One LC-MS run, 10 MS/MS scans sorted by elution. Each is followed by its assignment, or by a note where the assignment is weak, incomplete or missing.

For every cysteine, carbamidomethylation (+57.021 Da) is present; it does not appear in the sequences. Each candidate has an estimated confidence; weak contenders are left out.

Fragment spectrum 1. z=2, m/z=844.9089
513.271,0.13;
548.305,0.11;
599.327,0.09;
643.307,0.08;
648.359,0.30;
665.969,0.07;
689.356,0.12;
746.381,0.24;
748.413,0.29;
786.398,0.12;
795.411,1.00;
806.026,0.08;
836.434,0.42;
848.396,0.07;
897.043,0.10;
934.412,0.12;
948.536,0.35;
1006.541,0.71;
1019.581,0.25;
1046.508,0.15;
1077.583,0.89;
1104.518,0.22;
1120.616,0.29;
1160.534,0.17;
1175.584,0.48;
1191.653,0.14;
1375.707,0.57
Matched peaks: y5 (548.305), y7 (748.413), y9 (948.536), y10 (1019.581), y11 (1120.616), y12 (1191.653), y14-H3PO4 (1375.707), b7-H3PO4 (643.307)
Sequences that fit:
1. SKS[Phospho]DATASISLSSNLK [70%]
2. S[Phospho]KSDATASISLSSNLK [15%]
These differ only in where the modification sits.

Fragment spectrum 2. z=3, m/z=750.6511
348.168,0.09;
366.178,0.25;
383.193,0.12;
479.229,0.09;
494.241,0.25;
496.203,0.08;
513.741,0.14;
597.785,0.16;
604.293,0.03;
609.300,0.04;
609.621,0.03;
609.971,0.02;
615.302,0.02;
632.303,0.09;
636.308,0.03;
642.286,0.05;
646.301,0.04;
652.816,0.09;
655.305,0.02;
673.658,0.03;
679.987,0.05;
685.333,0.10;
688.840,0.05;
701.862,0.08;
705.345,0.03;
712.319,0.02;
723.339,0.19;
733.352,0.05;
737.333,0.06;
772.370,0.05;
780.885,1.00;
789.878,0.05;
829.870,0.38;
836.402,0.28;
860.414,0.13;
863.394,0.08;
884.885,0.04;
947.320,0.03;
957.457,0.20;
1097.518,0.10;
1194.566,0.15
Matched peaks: y5 (636.308), y6 (723.339), y7 (860.414), y8 (957.457), y8++ (479.229), b3 (366.178), b4 (494.241), y6-H2O (705.345), y9-H3PO4++ (513.741), y10-H3PO4 (1097.518), y11-H3PO4 (1194.566), y11-H3PO4++ (597.785), y15-H3PO4++ (829.870), b3-H2O (348.168)
Sequences that fit:
1. DLHQPSLS[Phospho]PAS[Phospho]PHSQGFER [70%]
2. DLHQPS[Phospho]LSPAS[Phospho]PHSQGFER [30%]
These differ only in where the modification sits.

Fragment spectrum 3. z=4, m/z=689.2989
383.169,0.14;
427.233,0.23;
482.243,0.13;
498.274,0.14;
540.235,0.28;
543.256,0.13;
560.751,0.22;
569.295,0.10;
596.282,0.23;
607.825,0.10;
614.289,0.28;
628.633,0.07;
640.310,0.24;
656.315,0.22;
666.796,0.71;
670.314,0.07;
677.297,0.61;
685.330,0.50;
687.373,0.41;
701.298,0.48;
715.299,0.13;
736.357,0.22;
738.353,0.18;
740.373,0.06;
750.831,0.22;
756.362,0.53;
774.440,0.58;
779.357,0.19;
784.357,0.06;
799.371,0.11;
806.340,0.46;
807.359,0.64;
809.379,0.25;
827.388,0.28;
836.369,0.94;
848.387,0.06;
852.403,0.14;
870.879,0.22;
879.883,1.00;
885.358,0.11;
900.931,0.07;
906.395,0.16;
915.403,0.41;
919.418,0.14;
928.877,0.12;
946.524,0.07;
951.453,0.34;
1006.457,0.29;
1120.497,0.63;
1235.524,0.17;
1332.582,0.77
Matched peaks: y4 (540.235), y5 (677.297), y6 (806.340), y7 (919.418), y8 (1006.457), y9 (1120.497), y9++ (560.751), y10 (1235.524), y11 (1332.582), y11++ (666.796), y16++ (885.358), y17++ (928.877), b8 (543.256), b9 (614.289), b10 (685.330), b11 (756.362), b12 (827.388), y12-H3PO4++ (701.298), y13-H3PO4++ (750.831), y14-H3PO4++ (779.357), y16-H3PO4++ (836.369), y17-H3PO4++ (879.883), y18-H3PO4++ (915.403), b6-H2O (383.169), b9-H2O (596.282), b11-H2O (738.353), b12-H2O (809.379)
Sequences that fit:
1. GGGSAAAAAAAAASGGGVS[Phospho]PDNSIEHSDYR [99%]

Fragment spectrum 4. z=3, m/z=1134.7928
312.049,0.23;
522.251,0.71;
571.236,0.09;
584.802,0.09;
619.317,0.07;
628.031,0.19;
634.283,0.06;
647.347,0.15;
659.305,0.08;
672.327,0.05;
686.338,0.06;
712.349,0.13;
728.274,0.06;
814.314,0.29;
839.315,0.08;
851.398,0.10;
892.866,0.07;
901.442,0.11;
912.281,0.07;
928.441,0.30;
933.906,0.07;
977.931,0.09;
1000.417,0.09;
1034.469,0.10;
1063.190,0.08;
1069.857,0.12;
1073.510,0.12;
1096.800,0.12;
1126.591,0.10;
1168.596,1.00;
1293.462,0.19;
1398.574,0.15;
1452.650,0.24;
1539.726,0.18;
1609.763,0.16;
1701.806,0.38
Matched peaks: y4 (522.251), y5 (659.305), y7 (901.442), y10 (1168.596), y10++ (584.802), b7 (912.281), y11-H3PO4++ (619.317), y12-H3PO4++ (712.349), y14-H3PO4 (1609.763), b7-H3PO4 (814.314), b11-H2O (1293.462), b15-H2O++ (839.315), int(PSAEAD) (571.236), int(PGLELH) (647.347)
Sequences that fit:
1. CDDS[Phospho]PRTPSNTPSAEADWS[Phospho]PGLELHPDYK [55%]
2. CDDSPRT[Phospho]PSNTPSAEADWS[Phospho]PGLELHPDYK [25%]
These differ only in where the modification sits.

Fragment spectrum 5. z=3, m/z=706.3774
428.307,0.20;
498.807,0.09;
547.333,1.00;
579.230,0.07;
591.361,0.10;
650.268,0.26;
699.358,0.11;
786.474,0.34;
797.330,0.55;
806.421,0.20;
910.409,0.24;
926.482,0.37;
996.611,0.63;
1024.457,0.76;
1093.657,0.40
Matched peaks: y8 (786.474), y10 (996.611), y10++ (498.807), y11 (1093.657), y11++ (547.333), b5 (579.230), b6 (650.268), b7 (797.330), b8 (910.409), b9 (1024.457), b7-H3PO4 (699.358), b9-H3PO4 (926.482)
Sequences that fit:
1. RSS[Phospho]PAAFINPPIGTVTPALK [70%]
2. RS[Phospho]SPAAFINPPIGTVTPALK [15%]
These differ only in where the modification sits.

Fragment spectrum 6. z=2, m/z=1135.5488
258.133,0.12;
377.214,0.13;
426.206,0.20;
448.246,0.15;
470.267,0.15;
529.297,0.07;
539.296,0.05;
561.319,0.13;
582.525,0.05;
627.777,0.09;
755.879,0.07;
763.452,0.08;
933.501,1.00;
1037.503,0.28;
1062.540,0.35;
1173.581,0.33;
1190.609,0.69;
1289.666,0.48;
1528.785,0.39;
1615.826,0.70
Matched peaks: y4 (448.246), y5 (561.319), y8 (933.501), y9 (1062.540), y10 (1190.609), y11 (1289.666), y10-NH3 (1173.581), y14-H3PO4 (1528.785), y15-H3PO4 (1615.826)
Sequences that fit:
1. SVAEGLSGS[Phospho]LVQEPFQLATEK [80%]
2. SVAEGLS[Phospho]GSLVQEPFQLATEK [10%]
These differ only in where the modification sits.

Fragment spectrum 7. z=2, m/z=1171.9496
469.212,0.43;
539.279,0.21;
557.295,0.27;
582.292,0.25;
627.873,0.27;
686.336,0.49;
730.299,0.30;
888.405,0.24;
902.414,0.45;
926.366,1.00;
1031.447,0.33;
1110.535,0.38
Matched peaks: b5 (557.295), b6 (686.336), b8 (902.414), b9 (1031.447), b5-H2O (539.279), b13-H3PO4++ (730.299), b17-H3PO4++ (926.366)
Sequences that fit:
1. VEAKEESEES[Phospho]DEDMGFGLFD [85%]

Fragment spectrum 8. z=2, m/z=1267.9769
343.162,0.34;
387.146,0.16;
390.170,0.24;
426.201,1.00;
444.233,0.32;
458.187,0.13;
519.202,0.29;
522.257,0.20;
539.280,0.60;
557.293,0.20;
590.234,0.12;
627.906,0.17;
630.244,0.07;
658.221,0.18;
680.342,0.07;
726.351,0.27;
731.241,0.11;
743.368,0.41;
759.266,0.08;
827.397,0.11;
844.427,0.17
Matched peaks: y5 (519.202), y6 (590.234), b3 (343.162), b5 (557.293), b6 (743.368), b7 (844.427), y8-NH3 (759.266), b4-H2O (426.201), b5-H2O (539.280), b6-NH3 (726.351), b7-NH3 (827.397)
Sequences that fit:
1. DNLTLWTSDS[Phospho]AGEECDAAEGAEN [55%]
2. DNLTLWTS[Phospho]DSAGEECDAAEGAEN [35%]
These differ only in where the modification sits.

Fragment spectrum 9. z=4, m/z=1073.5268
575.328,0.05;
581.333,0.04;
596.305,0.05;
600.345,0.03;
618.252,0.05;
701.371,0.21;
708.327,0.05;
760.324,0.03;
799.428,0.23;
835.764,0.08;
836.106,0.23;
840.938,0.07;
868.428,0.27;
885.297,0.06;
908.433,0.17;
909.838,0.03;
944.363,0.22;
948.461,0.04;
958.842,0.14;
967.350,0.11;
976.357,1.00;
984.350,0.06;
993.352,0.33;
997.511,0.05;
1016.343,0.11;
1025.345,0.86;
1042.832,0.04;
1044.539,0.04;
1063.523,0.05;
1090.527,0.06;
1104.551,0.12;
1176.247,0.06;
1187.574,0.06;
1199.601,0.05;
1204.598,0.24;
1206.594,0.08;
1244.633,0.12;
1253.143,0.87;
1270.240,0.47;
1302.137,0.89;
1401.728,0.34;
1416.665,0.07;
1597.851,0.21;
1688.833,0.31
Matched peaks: y9 (1063.523), y10++ (596.305), y12 (1401.728), y12++ (701.371), y14 (1597.851), y14++ (799.428), y23++ (1302.137), y23+++ (868.428), b16 (1688.833), y15-H3PO4++ (840.938), y23-H3PO4++ (1253.143), b6-H2O (581.333)
Sequences that fit:
1. DGVLTLANNVT[Phospho]PAKDVPPLSETEAT[Phospho]PVPIKDMEIAQTQK [30%]
2. DGVLT[Phospho]LANNVTPAKDVPPLSETEAT[Phospho]PVPIKDMEIAQTQK [10%]
3. DGVLTLANNVT[Phospho]PAKDVPPLS[Phospho]ETEATPVPIKDMEIAQTQK [10%]
4. DGVLTLANNVT[Phospho]PAKDVPPLSET[Phospho]EATPVPIKDMEIAQTQK [5%]
These differ only in where the modification sits.

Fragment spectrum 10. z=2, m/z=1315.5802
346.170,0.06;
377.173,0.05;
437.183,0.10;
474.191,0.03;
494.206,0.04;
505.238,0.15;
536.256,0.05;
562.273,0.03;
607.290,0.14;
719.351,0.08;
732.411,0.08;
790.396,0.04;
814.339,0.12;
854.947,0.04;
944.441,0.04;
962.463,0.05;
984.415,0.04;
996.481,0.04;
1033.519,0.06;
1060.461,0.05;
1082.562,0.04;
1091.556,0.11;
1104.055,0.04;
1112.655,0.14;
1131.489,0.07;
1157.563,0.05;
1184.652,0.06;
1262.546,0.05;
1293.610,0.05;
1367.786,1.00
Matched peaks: y10 (1060.461), y11 (1131.489), y12 (1262.546), b3 (437.183), b4 (536.256), b5 (607.290), y7-H3PO4 (719.351), y8-H3PO4 (790.396), y10-H3PO4 (962.463), y11-H3PO4 (1033.519), y13-H3PO4 (1293.610), int(CYVA) (494.206)
Sequences that fit:
1. LCYVALDFEQEMATAASSSS[Phospho]LEK [25%]
2. LCYVALDFEQEMATAASSS[Phospho]SLEK [20%]
3. LCYVALDFEQEMATAASS[Phospho]SSLEK [20%]
4. LCYVALDFEQEMATAAS[Phospho]SSSLEK [20%]
These differ only in where the modification sits.

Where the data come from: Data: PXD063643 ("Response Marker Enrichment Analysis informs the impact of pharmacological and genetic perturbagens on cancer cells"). The sample was prepared from Homo sapiens. This study builds and validates an enrichment method, Response Marker Enrichment Analysis, for inferring the effects of drugs on cancer cells from proteomics data. In this phosphoproteomics set, three acute myeloid leukaemia cell lines (P31/FUJ, MV4-11, HL-60) were treated with cytarabine for 2, 6 or 24 hours or left as controls, in triplicate, to build compound activity marker signatures. Enzymatic digestion was performed using trypsin. MS instrument: Q Exactive.